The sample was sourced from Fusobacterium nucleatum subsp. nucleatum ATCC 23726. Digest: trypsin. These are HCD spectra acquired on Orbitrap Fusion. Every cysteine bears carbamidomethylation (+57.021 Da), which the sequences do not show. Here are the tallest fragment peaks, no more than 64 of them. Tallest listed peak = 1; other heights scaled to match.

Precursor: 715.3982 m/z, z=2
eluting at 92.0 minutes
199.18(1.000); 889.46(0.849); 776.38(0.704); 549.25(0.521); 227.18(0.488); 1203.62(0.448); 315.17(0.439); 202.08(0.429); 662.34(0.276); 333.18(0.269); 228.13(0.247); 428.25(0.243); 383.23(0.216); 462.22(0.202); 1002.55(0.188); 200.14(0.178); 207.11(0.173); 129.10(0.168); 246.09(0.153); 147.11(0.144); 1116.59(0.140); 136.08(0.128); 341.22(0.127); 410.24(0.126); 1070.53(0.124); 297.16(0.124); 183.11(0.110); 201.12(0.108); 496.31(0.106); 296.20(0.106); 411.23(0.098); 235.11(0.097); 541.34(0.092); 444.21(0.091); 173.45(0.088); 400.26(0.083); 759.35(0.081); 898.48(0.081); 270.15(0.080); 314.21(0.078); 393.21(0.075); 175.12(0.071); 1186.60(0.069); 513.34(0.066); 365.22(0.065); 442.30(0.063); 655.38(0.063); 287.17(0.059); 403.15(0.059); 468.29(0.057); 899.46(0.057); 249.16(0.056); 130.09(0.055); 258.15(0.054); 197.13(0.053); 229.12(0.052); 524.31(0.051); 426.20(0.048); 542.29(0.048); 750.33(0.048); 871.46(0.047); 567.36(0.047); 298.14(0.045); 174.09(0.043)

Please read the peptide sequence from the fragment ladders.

Precursor neutral mass is 1428.782 Da (m/z 715.3982, charge state 2+).

The y ladder begins at 19.018 (water plus a proton) and is read from the C-terminus:
y1 147.11: +128.09 = K
y(n) 333.18: +186.07 = a gap that may be W, or A + D, or E + G (this step gives no order)
y(n) 462.22: +129.04 = E
y(n) 549.25: +87.03 = S
y(n) 662.34: +113.09 = L/I
y(n) 776.38: +114.04 = N
y(n) 889.46: +113.08 = L/I
y(n) 1002.55: +113.09 = L/I
y(n) 1116.59: +114.04 = N
y(n) 1203.62: +87.03 = S
MH+ - last y ion: 226.17 = maybe L/I + L/I

We read the b series from the N-terminus, starting from a proton (1.007):
b2 227.18: +226.17 = maybe L/I + L/I
b3 314.21: +87.03 = S
b4 428.25: +114.04 = N
b5 541.34: +113.09 = L/I

These singly charged ions give only part of the sequence: <gap 226.17>SNLLNLSE<gap 186.07>K. Mass does not tell L from I, so L stands for either.

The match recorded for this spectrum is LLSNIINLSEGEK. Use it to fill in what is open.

226.17: LL, 226.168 by calculation
186.07: GE, 186.064 by calculation
The peptide's calculated mass is 1428.782 Da.

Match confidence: 99%
Fragment annotation:
* 147.11 = y(1) +K
* 333.18 = y(3) +GE
* 462.22 = y(4) +E
* 549.25 = y(5) +S
* 662.34 = y(6) +L
* 776.38 = y(7) +N
* 889.46 = y(8) +I
* 1002.55 = y(9) +I
* 1116.59 = y(10) +N
* 1203.62 = y(11) +S
* 227.18 = b(2) +LL
* 314.21 = b(3) +S
* 428.25 = b(4) +N
* 541.34 = b(5) +I
* 129.10 = y(1)-H2O
* 130.09 = y(1)-NH3
* 258.15 = y(2)-H2O
* 315.17 = y(3)-H2O
* 444.21 = y(4)-H2O
* 759.35 = y(7)-NH3
* 871.46 = y(8)-H2O
* 1186.60 = y(11)-NH3
* 296.20 = b(3)-H2O
* 410.24 = b(4)-H2O
* 411.23 = b(4)-NH3
* 524.31 = b(5)-NH3
* 199.18 = a(2)
* 400.26 = a(4)
* 513.34 = a(5)
* 174.09 = SN-CO internal
* 183.11 = LS-H2O internal
* 200.14 = NI-CO internal
* 201.12 = LS internal
* 202.08 = SN internal
* 228.13 = NI internal
* 341.22 = NII internal
* 403.15 = SEGE internal